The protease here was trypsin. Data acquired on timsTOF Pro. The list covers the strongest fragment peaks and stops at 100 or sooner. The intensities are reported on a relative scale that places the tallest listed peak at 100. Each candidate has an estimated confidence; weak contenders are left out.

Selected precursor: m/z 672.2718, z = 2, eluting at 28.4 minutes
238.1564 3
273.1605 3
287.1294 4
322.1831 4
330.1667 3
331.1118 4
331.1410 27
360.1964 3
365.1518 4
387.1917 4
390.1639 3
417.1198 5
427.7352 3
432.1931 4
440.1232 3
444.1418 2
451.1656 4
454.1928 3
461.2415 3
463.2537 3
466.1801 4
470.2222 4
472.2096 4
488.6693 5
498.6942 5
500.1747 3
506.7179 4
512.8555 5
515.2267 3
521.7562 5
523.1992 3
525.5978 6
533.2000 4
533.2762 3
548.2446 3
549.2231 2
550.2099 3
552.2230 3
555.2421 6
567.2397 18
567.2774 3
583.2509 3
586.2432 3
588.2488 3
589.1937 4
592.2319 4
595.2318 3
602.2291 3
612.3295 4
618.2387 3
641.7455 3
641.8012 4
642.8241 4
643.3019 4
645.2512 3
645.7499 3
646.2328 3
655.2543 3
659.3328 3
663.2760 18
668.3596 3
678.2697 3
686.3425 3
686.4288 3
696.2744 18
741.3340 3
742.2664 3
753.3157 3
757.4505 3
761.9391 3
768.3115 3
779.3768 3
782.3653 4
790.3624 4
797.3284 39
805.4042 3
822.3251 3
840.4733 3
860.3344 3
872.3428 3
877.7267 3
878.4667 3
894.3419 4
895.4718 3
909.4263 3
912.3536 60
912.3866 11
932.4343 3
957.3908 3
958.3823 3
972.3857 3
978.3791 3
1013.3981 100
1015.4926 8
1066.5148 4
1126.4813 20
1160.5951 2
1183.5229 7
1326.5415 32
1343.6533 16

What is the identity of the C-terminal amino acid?
Arginine, R.

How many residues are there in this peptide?
11 residues in total.

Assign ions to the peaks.
567.2397 -> y4, 696.2744 -> y5 +E, 797.3284 -> y6 +T, 912.3536 -> y7 +D, 1013.3981 -> y8 +T, 1126.4813 -> y9 +L, 1183.5229 -> y10 +G, 331.1410 -> b3 +C(cam)GL, 432.1931 -> b4 +T, 549.2231 -> y4-H2O, 550.2099 -> y4-NH3, 678.2697 -> y5-H2O, 390.1639 -> y6-H2O 2+, 894.3419 -> y7-H2O, 498.6942 -> y8-NH3 2+, 555.2421 -> y9-NH3 2+, 583.2509 -> y10-H2O 2+, 860.3344 -> b8-H2O, 663.2760 -> prec-H2O 2+, 330.1667 -> int. LTD

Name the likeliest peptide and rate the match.
#1 C(cam)GLTDTETC(cam)MR (99%)